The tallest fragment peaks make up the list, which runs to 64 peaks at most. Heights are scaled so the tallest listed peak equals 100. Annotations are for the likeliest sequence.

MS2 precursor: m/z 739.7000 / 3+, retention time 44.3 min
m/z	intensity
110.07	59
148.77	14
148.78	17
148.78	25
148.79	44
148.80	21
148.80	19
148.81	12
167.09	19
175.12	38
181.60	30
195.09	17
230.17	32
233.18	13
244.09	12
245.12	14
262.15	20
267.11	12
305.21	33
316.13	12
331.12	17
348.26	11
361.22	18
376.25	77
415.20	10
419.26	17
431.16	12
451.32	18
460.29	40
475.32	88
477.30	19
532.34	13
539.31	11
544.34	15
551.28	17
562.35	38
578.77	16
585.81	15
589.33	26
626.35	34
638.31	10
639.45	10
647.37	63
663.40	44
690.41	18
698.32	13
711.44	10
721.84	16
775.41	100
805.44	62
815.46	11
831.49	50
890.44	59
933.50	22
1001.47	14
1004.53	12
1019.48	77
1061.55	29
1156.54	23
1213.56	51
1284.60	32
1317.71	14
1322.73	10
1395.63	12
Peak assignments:
775.41 → y6
475.32 → b2
376.25 → b1
1019.48 → y8
805.44 → b5
890.44 → y7
110.07 → imm H
1213.56 → y10
460.29 → y4
562.35 → b3
175.12 → y1
305.21 → tag ion
1284.60 → y11
1061.55 → b8
589.33 → y5
1156.54 → y9
933.50 → b6
262.15 → y2
167.09 → int(GH-CO)
690.41 → b4
361.22 → y3
331.12 → int(SQD)
195.09 → int(GH)
578.77 → y9++
721.84 → b11++
544.34 → b3-H2O
245.12 → y2-NH3
1001.47 → y8-H2O
698.32 → y12-NH3++
244.09 → int(QD)
267.11 → int(HE)
1004.53 → b7
431.16 → int(EDW)
1395.63 → y12-NH3
316.13 → int(WE)
348.26 → a1
415.20 → int(WEV)
What it could be:
  [+304.2071]-AVSQDQAGHEDWEVVSR | 0.99
Molecular formula: C88[13C]7H146N26[15N]2O33
Monoisotopic mass: 2216.0783 Da
Bond coverage: 16 of 16
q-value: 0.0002
Protein match: Starch-binding domain-containing protein 1 (Stbd1, Q8C7E7)
Taxon: Mus musculus
Order not shown by the fragments: none

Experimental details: The sample was taken from Mus musculus. A TMTpro 16-plex reference sample built from liver proteomes of eight genetically divergent mouse strains serves as a standard to measure reporter-ion interference, using peptides carrying strain-specific missense variants. The same mixed standard was injected in triplicate with three acquisition methods (high-resolution MS2, SPS-MS3, real-time-search MS3), each with and without FAIMS ion mobility. Digestion was done with trypsin. Setup: Orbitrap Eclipse, HCD.